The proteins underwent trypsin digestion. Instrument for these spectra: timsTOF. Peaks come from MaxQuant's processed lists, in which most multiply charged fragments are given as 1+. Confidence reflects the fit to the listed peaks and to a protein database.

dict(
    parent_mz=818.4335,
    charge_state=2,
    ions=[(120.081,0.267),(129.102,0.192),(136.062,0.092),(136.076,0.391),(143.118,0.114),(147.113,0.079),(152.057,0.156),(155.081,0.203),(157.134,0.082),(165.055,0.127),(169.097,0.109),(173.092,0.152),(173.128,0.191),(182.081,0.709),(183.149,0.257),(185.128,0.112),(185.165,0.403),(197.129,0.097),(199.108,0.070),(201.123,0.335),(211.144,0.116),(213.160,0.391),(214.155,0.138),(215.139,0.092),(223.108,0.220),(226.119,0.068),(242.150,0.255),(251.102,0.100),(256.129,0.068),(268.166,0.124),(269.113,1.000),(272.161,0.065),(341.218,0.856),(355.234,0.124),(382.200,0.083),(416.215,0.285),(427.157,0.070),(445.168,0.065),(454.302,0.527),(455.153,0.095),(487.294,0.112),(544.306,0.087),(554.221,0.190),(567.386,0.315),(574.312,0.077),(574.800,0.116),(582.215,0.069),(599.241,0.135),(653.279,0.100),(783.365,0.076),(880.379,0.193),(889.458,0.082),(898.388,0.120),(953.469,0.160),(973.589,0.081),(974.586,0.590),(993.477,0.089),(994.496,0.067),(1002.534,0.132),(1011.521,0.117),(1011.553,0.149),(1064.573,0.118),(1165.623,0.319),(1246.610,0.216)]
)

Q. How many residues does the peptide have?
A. 15 residues in total.

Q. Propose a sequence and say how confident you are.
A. VLQLINDNTATALSY (99%)

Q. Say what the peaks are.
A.
mz,ion
182.081,y1
269.113,y2
382.200,y3
213.160,b2
341.218,b3
454.302,b4
567.386,b5
1011.553,b9
251.102,y2-H2O
1064.573,b10-H2O
1165.623,b11-H2O
185.165,a2
155.081,int TA-H2O
157.134,int AL-CO
173.092,int TA
173.128,int LS-CO
185.128,int AL
201.123,int LS
214.155,int LQ-CO
242.150,int LQ
272.161,int ALS
355.234,int LQL
445.168,int NDNT
136.076,Imm-Y

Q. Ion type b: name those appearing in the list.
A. b2, b3, b4, b5 and b9.

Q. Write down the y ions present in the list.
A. y1, y2 and y3.

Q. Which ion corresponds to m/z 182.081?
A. m/z: 182.081 | Ion: y1 | Description: the last residue (Y), charge 1+

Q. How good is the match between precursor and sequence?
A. The theoretical m/z is 818.4331, which gives an error of +0.5 ppm.